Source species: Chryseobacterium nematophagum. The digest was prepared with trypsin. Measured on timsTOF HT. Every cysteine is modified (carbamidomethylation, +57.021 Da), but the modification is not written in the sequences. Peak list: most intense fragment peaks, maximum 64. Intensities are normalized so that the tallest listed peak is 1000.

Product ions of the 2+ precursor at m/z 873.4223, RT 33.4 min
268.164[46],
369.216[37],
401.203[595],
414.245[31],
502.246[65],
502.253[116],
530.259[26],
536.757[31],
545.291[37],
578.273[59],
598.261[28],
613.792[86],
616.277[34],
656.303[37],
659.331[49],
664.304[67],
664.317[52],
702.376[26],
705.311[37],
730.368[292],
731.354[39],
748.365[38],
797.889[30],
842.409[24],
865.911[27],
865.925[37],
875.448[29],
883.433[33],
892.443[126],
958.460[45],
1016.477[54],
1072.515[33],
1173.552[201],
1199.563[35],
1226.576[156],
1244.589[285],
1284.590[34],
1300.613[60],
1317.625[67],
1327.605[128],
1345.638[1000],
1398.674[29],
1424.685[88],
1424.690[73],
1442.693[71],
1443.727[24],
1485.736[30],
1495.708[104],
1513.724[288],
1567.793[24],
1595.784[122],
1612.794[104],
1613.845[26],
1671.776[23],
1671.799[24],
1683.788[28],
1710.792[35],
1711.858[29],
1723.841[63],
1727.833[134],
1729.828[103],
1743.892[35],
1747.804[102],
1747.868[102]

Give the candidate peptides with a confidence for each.
- RGTVMNAPMNTATPAVN[Deamidated] (confidence 0.99)

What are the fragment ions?
int PAV 268.164
int TPAV 369.216
y4 401.203
b4 414.245
y5 502.253
b10++ 536.757
b5 545.291
b11-H2O++ 578.273
b12-H2O++ 613.792
int PMNTAT 616.277
b6 659.331
b13-H2O++ 664.317
a7 702.376
b7 730.368
b15-H2O++ 748.365
b16-H2O++ 797.889
b9 958.460
y10 1016.477
b10 1072.515
b11 1173.552
b12-H2O 1226.576
b12 1244.589
b13 1345.638
b14-H2O 1424.685
b14 1442.693
a15 1485.736
b15-H2O 1495.708
b15 1513.724
b16-NH3 1595.784
b16 1612.794

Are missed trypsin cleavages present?
It contains 1, located after R1.